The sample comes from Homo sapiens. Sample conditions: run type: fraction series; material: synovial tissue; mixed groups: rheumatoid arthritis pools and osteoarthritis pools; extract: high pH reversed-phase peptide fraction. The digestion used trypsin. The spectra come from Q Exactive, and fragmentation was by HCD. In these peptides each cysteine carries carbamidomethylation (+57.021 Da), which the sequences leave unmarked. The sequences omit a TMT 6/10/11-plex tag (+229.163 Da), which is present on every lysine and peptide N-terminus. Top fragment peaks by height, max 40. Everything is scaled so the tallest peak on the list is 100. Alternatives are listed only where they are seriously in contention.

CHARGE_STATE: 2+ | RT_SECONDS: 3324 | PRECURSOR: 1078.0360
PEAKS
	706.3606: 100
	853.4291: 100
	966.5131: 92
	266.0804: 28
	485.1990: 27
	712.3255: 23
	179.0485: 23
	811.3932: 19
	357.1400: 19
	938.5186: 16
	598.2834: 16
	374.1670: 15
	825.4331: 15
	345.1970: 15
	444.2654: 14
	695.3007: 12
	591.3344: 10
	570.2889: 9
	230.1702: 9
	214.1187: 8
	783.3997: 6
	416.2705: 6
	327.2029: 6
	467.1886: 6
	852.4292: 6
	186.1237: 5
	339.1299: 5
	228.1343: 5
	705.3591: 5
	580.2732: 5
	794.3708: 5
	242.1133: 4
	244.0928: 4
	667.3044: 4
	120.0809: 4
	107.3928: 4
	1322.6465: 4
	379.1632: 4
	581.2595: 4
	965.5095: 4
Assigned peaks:
y1	179.0485
y2	266.0804
y3	379.1632
y6	705.3591
b1	345.1970
b2	444.2654
b3	591.3344
b4	706.3606
b5	853.4291
b6	966.5131
b10	1322.6465
a2	416.2705
a5	825.4331
a6	938.5186
int. NV-CO	186.1237
int. NV	214.1187
int. LN	228.1343
int. PGS	242.1133
int. DQ	244.0928
int. LNV	327.2029
int. PGSD	357.1400
int. PGSDQ	485.1990
int. PGSDQL	598.2834
imm(F)	120.0809
intact tag	230.1702
Rank 1: DVFDFIPGSDQLNVISC [high, 99%]
Modifications: only the fixed ones; Chemical formula: C93[13C]4H148N21[15N]O31S; Theoretical neutral mass: 2154.0506 Da; Backbone bonds with an ion: 11 of 16; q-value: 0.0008; From protein: Collagen alpha-1(VI) chain (COL6A1, P12109); Taxon: Homo sapiens; Observed mass: 2154.057 Da; Specificity: one end was not made by the enzyme